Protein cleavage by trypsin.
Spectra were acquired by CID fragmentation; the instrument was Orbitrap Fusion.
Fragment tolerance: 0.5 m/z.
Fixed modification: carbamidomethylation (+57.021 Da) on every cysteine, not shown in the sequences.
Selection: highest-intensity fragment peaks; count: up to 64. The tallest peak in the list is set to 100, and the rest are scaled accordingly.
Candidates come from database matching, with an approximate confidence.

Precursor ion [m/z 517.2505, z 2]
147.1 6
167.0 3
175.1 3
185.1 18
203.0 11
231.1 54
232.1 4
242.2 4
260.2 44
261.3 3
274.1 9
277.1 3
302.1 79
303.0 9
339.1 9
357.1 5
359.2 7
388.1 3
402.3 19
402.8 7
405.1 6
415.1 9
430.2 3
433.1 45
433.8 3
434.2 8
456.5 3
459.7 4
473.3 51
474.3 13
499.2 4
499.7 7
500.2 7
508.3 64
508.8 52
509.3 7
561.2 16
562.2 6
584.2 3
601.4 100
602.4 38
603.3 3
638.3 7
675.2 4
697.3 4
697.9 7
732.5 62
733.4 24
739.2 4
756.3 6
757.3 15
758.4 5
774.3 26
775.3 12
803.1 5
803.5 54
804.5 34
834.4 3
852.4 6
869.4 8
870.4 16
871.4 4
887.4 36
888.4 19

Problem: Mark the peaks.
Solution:
147.1  y1+
260.2  y2+
359.2  y3+
473.3  y4+
601.4  y5+
732.5  y6+
803.5  y7+
402.3  y7++
459.7  y8++
231.1  b2+
302.1  b3+
433.1  b4+
561.2  b5+
675.2  b6+
774.3  b7+
887.4  b8+
242.2  y2-H2O+
415.1  b4-H2O+
756.3  b7-H2O+
757.3  b7-NH3+
869.4  b8-H2O+
870.4  b8-NH3+
203.0  a2+
274.1  a3+
508.3  precursor-H2O++
474.3  y4+ isotope
562.2  b5+ isotope
602.4  y5+ isotope
733.4  y6+ isotope
758.4  b7-NH3+ isotope
775.3  b7+ isotope
804.5  y7+ isotope
871.4  b8-NH3+ isotope
888.4  b8+ isotope

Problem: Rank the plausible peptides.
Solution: DDAMQNVLK - 0.99

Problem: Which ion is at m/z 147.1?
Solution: For m/z 147.1, the assignment is y1+: the last residue (K), charge 1+.